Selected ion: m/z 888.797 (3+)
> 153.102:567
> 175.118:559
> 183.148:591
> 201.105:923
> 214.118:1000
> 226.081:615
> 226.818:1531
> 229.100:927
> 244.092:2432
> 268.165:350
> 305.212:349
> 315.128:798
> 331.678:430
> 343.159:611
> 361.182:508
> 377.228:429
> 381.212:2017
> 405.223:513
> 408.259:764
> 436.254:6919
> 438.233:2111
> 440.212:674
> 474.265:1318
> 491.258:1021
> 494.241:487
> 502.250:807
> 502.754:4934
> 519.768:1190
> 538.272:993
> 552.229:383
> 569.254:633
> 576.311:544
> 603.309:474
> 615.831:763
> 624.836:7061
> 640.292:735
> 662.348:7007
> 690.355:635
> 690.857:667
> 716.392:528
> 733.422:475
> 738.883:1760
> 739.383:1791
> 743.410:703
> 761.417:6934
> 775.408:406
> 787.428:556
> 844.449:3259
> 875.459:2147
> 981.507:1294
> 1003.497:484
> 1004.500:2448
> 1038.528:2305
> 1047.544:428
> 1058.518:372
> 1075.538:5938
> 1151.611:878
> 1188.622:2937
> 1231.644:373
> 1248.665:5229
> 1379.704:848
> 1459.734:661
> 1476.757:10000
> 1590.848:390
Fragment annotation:
- y14, 1476.76
- y12²⁺, 624.84
- b3, 662.35
- b4, 761.42
- b1, 436.25
- b7, 1075.54
- y12, 1248.67
- y8, 844.45
- b8, 1188.62
- b6, 1004.50
- internal NE, 244.09
- y10, 1038.53
- b5, 875.46
- y14²⁺ M+1, 739.38
- y14²⁺, 738.88
- y4, 474.27
- y9, 981.51
- y10²⁺, 519.77
- y9²⁺, 491.26
- internal VN, 214.12
- internal PM, 229.10
- internal PM-CO, 201.11
- y11, 1151.61
- y13, 1379.70
- internal NEA, 315.13
- a1, 408.26
- y12-H2O²⁺, 615.83
- internal PEVNEA, 640.29
- b4-H2O, 743.41
- internal PEVN, 440.21
- y13²⁺ M+1, 690.86
- y14-NH3, 1459.73
- y13²⁺, 690.36
- internal PEVNE, 569.25
- internal NE-H2O, 226.08
- internal EVN, 343.16
- y1, 175.12
- y7, 787.43
- y11²⁺, 576.31
- y6, 716.39
- internal PLGH, 405.22
- y3, 361.18
- a4, 733.42
- y5, 603.31
- a7, 1047.54
- y12-NH3, 1231.64
- b7-NH3, 1058.52
- internal PLG, 268.17
- cleaved tag, 305.21
Ranking:
1) [TMTpro]-MPEVNEAIPMPLGHGALEIGER (prob. 99%)
PTMs: a TMTpro tag on the N-terminus | Monoisotopic mass: 2663.3736 Da | Share of listed intensity explained: 85% | Backbone bonds with an ion: 19 of 21

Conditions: Digestion: trypsin. MS/MS acquired on Orbitrap Fusion Lumos.